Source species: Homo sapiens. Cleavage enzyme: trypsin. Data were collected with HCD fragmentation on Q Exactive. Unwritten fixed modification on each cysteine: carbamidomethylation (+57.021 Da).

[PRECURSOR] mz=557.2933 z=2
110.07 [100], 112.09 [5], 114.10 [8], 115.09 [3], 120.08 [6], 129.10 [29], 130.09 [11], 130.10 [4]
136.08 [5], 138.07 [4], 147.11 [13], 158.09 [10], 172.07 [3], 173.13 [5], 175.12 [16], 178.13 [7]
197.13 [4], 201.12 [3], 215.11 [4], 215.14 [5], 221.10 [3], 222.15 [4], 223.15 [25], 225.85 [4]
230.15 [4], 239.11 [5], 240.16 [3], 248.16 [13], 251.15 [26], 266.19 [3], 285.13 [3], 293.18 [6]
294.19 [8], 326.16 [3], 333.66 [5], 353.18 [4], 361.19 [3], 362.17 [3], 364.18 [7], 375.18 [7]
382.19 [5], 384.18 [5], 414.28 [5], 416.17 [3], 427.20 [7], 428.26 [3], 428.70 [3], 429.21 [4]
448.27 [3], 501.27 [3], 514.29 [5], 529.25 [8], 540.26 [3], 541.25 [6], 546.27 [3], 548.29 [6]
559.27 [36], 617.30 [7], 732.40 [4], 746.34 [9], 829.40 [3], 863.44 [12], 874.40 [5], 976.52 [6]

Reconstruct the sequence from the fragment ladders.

The precursor m/z of 557.2933 at charge 2+ translates to a neutral mass of 1112.572 Da.

y ions in order from the C-terminus, measured from water plus a proton (19.018):
y1 147.11: +128.09 = K
y2 248.16: +101.05 = T
y4 448.27: +200.11 = perhaps L/I + S, or T + V (order unknown)
y6 732.40: +284.13 = perhaps F + H (order unknown)
y7 863.44: +131.04 = M
y8 976.52: +113.08 = L/I
The last y ion falls 137.06 short of MH+, which corresponds to H

b series read N-terminus first; origin at a proton (1.007):
b2 251.15: +250.14 = perhaps H + L/I (order unknown)
b3 382.19: +131.04 = M
b4 529.25: +147.06 = F

From b 529.25, y 448.27 and the neutral mass: 137.07 = H

Together the steps give HLMFH<gap 200.11>TK, with each open stretch written as its mass. I and L are not distinguished.

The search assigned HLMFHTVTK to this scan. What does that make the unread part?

TV weighs 200.116, for the gap of 200.11.
The peptide's calculated mass is 1112.580 Da.

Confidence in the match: 0.99
Interpreted peaks: 110.07 -> immonium H | 129.10 -> y1-H2O | 251.15 -> b2 | 223.15 -> a2 | 248.16 -> y2 | 147.11 -> y1 | 863.44 -> y7 | 130.09 -> y1-NH3 | 529.25 -> b4 | 375.18 -> b6-H2O++ | 364.18 -> b3-H2O | 548.29 -> precursor-H2O++ | 120.08 -> immonium F | 976.52 -> y8 | 333.66 -> b5++ | 173.13 -> int TV-CO | 384.18 -> b6++ | 239.11 -> int HT | 382.19 -> b3 | 732.40 -> y6 | 230.15 -> y2-H2O | 501.27 -> a4 | 221.10 -> int HT-H2O | 448.27 -> y4 | 201.12 -> int TV | 285.13 -> int FH | 416.17 -> int MFH